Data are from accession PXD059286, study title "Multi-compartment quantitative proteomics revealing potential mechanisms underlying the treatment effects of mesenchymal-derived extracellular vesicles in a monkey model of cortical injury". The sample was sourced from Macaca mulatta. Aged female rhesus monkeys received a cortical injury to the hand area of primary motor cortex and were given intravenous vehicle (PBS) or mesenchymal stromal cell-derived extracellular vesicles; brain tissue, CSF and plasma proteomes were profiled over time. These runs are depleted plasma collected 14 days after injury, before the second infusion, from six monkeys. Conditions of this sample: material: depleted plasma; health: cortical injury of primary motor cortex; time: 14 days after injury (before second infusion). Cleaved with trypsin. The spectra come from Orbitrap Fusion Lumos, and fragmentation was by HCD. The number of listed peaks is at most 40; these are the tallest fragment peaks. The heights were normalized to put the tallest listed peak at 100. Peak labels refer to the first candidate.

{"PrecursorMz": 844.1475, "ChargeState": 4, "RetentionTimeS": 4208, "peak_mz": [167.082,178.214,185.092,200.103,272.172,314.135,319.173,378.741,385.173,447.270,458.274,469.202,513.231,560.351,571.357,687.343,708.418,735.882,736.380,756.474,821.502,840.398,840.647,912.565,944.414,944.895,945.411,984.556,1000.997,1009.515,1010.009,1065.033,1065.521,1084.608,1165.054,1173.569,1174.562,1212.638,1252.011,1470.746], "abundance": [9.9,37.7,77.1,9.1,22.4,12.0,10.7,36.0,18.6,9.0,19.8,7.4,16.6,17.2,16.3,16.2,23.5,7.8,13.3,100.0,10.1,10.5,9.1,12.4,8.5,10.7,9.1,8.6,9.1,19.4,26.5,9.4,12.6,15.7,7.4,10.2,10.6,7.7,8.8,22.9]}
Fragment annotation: 200.103 b2, 319.173 y3, 378.741 y7++, 447.270 y4, 560.351 y5, 756.474 y7, 912.565 y9, 944.414 b16-NH3++, 1084.608 y11
Proposed peptides:
- QALEEFQKEVSSC[Carbamidomethyl]HC[Carbamidomethyl]APC[Carbamidomethyl]QGN[Deamidated]GVPVLKGSR - 55%
Observed mass: 3372.561 Da